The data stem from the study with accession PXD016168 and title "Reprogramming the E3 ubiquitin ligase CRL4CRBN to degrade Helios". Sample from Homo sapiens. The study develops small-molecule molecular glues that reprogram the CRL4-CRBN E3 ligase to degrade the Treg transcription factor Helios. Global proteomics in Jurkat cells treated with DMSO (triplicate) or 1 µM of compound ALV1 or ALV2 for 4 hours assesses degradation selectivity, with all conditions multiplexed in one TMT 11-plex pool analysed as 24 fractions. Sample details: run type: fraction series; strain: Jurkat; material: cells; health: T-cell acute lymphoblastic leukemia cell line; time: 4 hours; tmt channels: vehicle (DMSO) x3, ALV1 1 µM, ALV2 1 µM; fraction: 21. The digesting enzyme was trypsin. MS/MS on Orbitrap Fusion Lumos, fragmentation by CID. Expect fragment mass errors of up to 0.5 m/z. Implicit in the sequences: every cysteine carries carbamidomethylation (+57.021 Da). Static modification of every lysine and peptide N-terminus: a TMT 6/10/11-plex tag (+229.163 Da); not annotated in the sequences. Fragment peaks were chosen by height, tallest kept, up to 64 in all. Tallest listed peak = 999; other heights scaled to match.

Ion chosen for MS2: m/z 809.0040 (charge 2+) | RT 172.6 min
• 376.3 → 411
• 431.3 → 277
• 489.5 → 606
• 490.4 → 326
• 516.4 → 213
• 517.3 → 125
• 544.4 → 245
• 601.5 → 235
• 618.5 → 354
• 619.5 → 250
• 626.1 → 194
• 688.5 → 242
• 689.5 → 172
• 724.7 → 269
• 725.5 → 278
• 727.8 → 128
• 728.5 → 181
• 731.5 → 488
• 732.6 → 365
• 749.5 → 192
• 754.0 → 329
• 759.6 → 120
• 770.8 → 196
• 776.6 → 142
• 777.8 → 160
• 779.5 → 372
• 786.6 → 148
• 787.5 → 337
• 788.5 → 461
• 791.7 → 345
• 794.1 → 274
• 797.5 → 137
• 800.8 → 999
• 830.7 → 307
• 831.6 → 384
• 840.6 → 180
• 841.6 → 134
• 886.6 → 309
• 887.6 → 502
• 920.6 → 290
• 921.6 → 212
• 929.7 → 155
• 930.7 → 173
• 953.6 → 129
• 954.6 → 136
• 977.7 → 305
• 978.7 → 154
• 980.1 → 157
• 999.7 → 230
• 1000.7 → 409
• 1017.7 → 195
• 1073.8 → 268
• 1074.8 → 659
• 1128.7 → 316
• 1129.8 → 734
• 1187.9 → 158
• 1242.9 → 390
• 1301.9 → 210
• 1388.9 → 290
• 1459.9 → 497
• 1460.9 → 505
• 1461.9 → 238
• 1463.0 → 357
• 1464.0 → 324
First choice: SNLGSVVLQ(deam)LK
Assignment confidence: very strong
Modified residues: deamidation on Q9
Elemental formula: C67[13C]8H131N15[15N]2O21
Mass error: +1.2 ppm
Source protein: ATP-dependent RNA helicase DHX15 (DHX15, O43143)
Location: 505-515
Species: Homo sapiens
Measured neutral mass: 1615.993 Da
What each peak is: 489.5: y_2, 731.5: y_4, 376.3: y_1, 618.5: y_3, 787.5: b_6, 1128.7: b_9, 886.6: b_7, 830.7: y_5, 431.3: b_2, 1073.8: y_8, 544.4: b_3, 688.5: b_5, 601.5: b_4, 999.7: b_8, 516.4: a_3, 929.7: y_6